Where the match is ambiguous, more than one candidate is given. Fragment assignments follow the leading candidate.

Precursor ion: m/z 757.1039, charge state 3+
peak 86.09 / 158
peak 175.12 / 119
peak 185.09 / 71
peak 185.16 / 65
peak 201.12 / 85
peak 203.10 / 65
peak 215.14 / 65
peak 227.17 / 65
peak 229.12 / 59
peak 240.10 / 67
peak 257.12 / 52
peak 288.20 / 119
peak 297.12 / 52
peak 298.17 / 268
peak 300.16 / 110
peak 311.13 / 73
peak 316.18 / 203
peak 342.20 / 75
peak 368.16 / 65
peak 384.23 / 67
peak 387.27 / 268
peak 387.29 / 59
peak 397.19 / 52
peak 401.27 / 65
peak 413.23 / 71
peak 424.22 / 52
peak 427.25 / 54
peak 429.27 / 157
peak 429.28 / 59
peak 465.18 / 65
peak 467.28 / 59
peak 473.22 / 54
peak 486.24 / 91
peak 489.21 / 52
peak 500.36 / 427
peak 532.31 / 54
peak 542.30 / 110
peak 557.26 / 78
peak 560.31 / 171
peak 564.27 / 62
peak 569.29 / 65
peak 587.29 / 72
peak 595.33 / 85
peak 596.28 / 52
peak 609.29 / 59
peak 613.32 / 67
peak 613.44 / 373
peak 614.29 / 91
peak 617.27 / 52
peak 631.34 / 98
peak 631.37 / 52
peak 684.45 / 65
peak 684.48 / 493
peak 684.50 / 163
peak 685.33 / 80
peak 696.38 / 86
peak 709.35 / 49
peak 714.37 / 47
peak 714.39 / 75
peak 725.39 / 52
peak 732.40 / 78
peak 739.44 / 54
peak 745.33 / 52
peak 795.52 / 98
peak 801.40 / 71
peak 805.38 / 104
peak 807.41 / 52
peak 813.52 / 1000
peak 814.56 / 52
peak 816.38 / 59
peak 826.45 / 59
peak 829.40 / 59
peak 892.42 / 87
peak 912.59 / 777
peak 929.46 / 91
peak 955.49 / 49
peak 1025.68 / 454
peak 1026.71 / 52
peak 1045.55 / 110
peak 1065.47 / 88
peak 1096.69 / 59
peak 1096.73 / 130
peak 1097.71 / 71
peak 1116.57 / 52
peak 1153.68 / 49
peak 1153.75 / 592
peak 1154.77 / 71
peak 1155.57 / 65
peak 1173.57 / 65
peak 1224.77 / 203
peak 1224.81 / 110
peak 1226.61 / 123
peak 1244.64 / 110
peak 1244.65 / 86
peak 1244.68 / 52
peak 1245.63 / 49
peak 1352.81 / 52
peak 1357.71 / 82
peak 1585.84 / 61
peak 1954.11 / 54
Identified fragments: 813.52 = y7; 912.59 = y8; 1153.75 = y11; 684.48 = y6; 1025.68 = y9; 500.36 = y4; 613.44 = y5; 298.17 = b3-18; 387.27 = y3; 316.18 = b3; 1224.77 = y12; 560.31 = b5; 86.09 = immonium L/I; 429.27 = b4; 1096.73 = y10; 1226.61 = b13-18; 175.12 = y1; 288.20 = y2; 300.16 = int(VEA); 542.30 = b5-18; 1045.55 = b10; 1244.64 = b13; 795.52 = y7-18; 631.34 = b6; 1357.71 = b14; 732.40 = b7; 714.39 = b7-18; 401.27 = a4; 227.17 = int(LL); 1155.57 = b12-18; 1585.84 = b16; 229.12 = int(VE); 427.25 = int(EALL); 1954.11 = y19; 1116.57 = b11; 1352.81 = y13
Possible sequences: {"TTLLMATGQQAGALVEALLVLR": 0.99}
Chemical formula: C100H177N27O30S; Intensity explained: 63%; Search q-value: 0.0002; Species: Escherichia coli

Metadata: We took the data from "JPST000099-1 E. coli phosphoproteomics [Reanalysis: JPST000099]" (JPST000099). Species sampled: Escherichia coli. The sample: extract: phosphopeptide enrichment. The peptides result from digestion with trypsin. MS instrument: TripleTOF 5600.